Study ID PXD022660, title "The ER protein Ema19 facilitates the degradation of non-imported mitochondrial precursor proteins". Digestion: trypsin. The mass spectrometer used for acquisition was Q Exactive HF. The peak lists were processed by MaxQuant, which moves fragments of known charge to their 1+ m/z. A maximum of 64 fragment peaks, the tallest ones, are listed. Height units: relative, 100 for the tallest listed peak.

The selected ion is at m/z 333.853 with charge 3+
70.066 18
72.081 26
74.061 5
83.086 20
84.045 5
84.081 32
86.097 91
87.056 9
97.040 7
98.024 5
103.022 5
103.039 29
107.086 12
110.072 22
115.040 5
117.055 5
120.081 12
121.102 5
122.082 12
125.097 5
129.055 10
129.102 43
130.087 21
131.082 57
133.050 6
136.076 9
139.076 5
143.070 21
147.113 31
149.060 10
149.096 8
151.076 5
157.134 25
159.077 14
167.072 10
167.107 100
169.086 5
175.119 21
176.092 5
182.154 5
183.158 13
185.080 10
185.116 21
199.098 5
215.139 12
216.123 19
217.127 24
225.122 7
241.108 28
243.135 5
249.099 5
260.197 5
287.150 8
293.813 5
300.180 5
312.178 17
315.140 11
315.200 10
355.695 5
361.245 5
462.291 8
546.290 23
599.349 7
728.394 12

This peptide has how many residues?
The peptide is 9 residues long.

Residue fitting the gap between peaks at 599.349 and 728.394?
Gap: 129.045 | Match: glutamate (E) | Residue mass: 129.043

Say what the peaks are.
y1 +K 147.113
y1++ 74.061
y2 +L 260.197
y3 +T 361.245
y4 +T 462.291
y5 +H 599.349
y5++ 300.180
y6 +E 728.394
b2 +SA 159.077
y1-H2O 129.102
y1-NH3 130.087
y6-H2O++ 355.695
a2 131.082
immonium E-H2O 84.045
immonium K-NH3 84.081
immonium L/I 86.097
immonium H 110.072

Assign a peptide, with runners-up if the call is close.
SAIEHTTLK
Assignment confidence: high

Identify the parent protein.
DNA-directed RNA polymerase II subunit RPB1 (RPO21, P04050, Saccharomyces cerevisiae), residues 1136 to 1144.

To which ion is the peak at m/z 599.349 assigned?
It is y5 at m/z 599.349: the last 5 residues (HTTLK), charge 1+.